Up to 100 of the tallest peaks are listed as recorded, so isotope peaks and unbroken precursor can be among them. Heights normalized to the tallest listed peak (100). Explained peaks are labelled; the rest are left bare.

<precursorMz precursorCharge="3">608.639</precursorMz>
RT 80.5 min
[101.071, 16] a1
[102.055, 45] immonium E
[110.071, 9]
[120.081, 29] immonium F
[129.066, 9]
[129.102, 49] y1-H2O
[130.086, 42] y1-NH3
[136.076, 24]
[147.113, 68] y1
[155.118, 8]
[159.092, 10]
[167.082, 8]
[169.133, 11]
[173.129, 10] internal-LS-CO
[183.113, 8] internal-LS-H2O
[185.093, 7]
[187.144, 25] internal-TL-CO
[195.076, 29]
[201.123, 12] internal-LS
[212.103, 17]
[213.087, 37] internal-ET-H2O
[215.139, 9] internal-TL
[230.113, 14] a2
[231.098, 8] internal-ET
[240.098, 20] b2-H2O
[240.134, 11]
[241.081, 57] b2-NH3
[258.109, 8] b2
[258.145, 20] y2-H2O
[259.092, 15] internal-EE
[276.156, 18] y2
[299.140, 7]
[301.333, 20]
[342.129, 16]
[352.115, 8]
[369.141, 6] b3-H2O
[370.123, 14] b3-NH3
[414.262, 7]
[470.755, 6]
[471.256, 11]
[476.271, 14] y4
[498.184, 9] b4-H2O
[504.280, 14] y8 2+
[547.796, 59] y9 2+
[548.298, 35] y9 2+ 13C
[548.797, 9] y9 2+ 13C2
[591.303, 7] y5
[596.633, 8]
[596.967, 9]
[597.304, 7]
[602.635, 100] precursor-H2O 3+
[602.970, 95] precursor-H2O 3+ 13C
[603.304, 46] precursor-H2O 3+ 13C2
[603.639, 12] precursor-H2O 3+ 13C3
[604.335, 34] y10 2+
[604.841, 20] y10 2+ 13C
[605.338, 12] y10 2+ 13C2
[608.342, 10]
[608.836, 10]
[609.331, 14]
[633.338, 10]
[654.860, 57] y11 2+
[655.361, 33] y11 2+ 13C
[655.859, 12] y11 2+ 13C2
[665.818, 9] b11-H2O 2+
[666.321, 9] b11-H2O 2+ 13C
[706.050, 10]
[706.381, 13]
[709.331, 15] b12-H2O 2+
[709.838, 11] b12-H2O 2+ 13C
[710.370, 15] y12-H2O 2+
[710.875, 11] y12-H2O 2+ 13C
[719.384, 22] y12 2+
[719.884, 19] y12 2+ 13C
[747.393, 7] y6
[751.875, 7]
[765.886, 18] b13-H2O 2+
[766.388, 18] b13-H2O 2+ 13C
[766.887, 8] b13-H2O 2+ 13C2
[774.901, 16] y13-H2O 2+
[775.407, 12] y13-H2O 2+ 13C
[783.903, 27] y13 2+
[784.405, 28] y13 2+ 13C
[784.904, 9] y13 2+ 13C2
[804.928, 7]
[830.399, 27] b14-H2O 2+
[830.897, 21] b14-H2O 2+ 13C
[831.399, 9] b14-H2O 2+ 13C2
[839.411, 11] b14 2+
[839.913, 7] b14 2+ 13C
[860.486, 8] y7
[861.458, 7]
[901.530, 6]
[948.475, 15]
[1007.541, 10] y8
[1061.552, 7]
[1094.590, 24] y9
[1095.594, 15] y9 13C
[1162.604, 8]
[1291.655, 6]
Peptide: QEEETLSFIRDSLEK - 99%
PTMs: none | Formula: C78H126N20O30 | Backbone bonds with an ion: 12 of 14 | Precursor neutral mass: 1822.895 Da | Residues the ladder does not order: Q1-E2, S12-L13

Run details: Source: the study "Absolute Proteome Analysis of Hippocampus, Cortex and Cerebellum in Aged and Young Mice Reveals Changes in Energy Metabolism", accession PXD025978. The sample was taken from Mus musculus. Recorded for this sample: strain: C57BL/10J; extract: SDS lysate, MED FASP LysC and trypsin digest. The protease used was trypsin. The mass spectrometer used was Q Exactive HF, with HCD as the fragmentation method.